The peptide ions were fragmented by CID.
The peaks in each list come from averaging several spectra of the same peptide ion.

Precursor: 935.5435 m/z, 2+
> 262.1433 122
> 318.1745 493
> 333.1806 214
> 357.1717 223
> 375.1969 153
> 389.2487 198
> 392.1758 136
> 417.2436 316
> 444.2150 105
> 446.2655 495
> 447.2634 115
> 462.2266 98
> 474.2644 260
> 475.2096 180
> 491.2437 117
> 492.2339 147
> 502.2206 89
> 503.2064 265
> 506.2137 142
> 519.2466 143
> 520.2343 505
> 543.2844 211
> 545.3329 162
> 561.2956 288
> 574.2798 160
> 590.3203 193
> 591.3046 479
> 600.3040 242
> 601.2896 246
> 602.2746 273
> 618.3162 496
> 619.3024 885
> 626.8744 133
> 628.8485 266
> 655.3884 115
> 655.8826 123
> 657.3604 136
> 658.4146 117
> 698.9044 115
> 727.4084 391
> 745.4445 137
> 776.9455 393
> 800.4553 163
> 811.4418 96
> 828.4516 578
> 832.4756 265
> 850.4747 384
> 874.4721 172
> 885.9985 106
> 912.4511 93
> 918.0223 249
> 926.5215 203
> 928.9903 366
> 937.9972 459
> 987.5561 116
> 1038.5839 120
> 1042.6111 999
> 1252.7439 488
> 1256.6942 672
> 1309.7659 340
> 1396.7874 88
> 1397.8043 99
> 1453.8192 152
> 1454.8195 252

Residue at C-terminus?
That is arginine (R).

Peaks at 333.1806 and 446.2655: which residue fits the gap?
Observed difference: 113.0849. Matching residue: leucine or isoleucine (L/I). Residue mass: 113.0841.

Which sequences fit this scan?
VAFVGSGPLPLSSLVLASR [0.99]

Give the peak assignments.
262.1433 y2, 333.1806 y3, 446.2655 y4, 545.3329 y5, 658.4146 y6, 745.4445 y7, 832.4756 y8, 1042.6111 y10, 1252.7439 y12, 626.8744 y12(2+), 1309.7659 y13, 655.3884 y13(2+), 1396.7874 y14, 698.9044 y14(2+), 1453.8192 y15, 727.4084 y15(2+), 776.9455 y16(2+), 850.4747 y17(2+), 885.9985 y18(2+), 318.1745 b3, 417.2436 b4, 474.2644 b5, 561.2956 b6, 618.3162 b7, 828.4516 b9, 1038.5839 b11, 543.2844 b6-H2O, 600.3040 b7-H2O, 389.2487 a4, 590.3203 a7, 800.4553 a9, 926.5215 parent-H2O(2+), 375.1969 internal-AFVG, 447.2634 y4 iso1, 655.8826 y13(2+) iso1, 1397.8043 y14 iso1, 1454.8195 y15 iso1

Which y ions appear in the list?
y2, y3, y4, y5, y6, y7, y8, y10, y12, y13, y14, y15, y16, y17 and y18.